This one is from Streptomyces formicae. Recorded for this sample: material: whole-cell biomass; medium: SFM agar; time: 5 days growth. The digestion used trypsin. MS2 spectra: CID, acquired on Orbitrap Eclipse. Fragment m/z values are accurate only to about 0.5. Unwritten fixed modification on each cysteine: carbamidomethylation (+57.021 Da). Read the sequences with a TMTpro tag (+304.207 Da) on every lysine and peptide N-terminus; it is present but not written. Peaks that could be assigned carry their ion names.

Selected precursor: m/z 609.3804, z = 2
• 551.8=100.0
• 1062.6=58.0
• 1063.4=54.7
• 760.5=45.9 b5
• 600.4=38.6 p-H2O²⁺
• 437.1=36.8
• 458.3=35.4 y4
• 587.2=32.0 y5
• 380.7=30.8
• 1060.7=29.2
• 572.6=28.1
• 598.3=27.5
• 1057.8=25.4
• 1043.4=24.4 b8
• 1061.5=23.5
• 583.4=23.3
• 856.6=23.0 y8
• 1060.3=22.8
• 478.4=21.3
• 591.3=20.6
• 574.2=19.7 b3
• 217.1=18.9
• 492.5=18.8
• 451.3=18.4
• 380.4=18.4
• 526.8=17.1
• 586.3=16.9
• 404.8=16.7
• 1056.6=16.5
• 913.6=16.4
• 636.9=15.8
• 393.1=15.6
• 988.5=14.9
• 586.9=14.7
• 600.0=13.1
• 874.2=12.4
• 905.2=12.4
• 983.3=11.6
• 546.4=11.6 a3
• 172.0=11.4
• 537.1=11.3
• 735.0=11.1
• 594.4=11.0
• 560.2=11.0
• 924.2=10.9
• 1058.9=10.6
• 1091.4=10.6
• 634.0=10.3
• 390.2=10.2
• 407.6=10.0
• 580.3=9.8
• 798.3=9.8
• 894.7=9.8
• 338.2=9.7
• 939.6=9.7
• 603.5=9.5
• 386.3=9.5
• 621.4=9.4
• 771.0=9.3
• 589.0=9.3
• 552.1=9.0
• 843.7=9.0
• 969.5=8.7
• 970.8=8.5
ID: GLVGEIIGR
Confidence: 0.90
Theoretical neutral mass: 1216.7464 Da; Precursor mass error: -0.1 ppm; Bonds covered: 5 of 8; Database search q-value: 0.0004; Protein's organism: Streptomyces formicae; Measured neutral mass: 1216.746 Da; Order taken from the database: L2-V3, I6-G8